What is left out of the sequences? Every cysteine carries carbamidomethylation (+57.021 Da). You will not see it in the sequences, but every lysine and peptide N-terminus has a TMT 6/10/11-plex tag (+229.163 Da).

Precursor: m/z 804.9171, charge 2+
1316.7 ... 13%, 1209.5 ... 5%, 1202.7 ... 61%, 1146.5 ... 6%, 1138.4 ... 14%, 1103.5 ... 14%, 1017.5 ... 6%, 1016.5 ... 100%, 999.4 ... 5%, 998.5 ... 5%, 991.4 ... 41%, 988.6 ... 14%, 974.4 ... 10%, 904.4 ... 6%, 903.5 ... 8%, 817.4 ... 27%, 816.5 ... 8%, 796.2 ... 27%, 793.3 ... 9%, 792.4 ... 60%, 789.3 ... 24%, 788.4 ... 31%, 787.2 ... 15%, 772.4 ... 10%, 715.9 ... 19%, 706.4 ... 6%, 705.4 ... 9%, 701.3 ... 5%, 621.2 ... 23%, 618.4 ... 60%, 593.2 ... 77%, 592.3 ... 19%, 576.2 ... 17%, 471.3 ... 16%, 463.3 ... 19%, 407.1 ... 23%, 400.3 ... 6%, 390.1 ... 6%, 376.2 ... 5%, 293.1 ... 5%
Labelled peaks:
293.1,y2 +NC
407.1,y3 +N
593.2,y5 +SV
793.3,y7 +SI
991.4,y9 +PT
1138.4,y10 +F
1209.5,y11 +A
400.3,b2 +GI
471.3,b3 +A
618.4,b4 +F
816.5,b6 +PT
903.5,b7 +S
1016.5,b8 +I
1103.5,b9 +S
1202.7,b10 +V
1316.7,b11 +N
390.1,y3-17
576.2,y5-17
974.4,y9-17
998.5,b8-18
988.6,a8
796.2,p-18(2+)
904.4,b7+i
1017.5,b8+i
Candidate: GIAFPTSISVNNC (confident)
Monoisotopic mass: 1607.8180 Da
Matched intensity: 66%
Protein match: Proliferation-associated protein 2G4 (PA2G4, Q9UQ80)
Species: Homo sapiens
Precursor neutral mass: 1607.820 Da
Termini: one end was not made by the enzyme

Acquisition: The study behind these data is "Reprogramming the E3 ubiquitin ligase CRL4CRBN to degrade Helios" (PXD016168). Biological source: Homo sapiens. Recorded for this sample: run type: fraction series; strain: Jurkat; material: cells; health: T-cell acute lymphoblastic leukemia cell line; time: 4 hours; tmt channels: vehicle (DMSO) x3, ALV1 1 µM, ALV2 1 µM; fraction: 6. Proteins were proteolysed with trypsin. MS2 spectra: CID, acquired on Orbitrap Fusion Lumos. Fragment m/z values are accurate only to about 0.5.